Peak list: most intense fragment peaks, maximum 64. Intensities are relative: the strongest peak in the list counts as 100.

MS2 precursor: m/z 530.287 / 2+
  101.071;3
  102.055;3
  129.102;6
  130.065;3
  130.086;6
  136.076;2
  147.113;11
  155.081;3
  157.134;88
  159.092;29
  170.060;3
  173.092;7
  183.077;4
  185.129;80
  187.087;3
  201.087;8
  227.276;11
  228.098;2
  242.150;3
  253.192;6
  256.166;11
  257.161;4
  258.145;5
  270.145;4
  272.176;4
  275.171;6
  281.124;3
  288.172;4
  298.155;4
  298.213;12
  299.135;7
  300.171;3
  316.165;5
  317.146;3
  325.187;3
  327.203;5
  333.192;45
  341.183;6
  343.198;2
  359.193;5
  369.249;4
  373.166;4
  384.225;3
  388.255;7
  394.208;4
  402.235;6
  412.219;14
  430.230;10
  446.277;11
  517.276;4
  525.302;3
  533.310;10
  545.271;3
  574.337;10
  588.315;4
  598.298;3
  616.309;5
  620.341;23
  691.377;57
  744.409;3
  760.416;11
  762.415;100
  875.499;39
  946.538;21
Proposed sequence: EAVWWLQK
Confidence: highly likely
Molecular formula: C52H74N12O12
Bond coverage: 6 of 7
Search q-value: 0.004
Neutral mass: 1058.559 Da
Peptide ends: one end was not made by the enzyme
Peak identities: 101.07 [imm Q] | 102.06 [a(1)] | 129.10 [y(1)-H2O] | 130.09 [y(1)-NH3] | 147.11 [y(1)] | 159.09 [imm W] | 173.09 [a(2)] | 183.08 [b(2)-H2O] | 201.09 [b(2)] | 257.16 [y(2)-H2O] | 258.15 [y(2)-NH3] | 275.17 [y(2)] | 388.26 [y(3)] | 574.34 [y(4)] | 760.42 [y(5)]

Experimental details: The digesting enzyme was trypsin. Peptides were fragmented with HCD.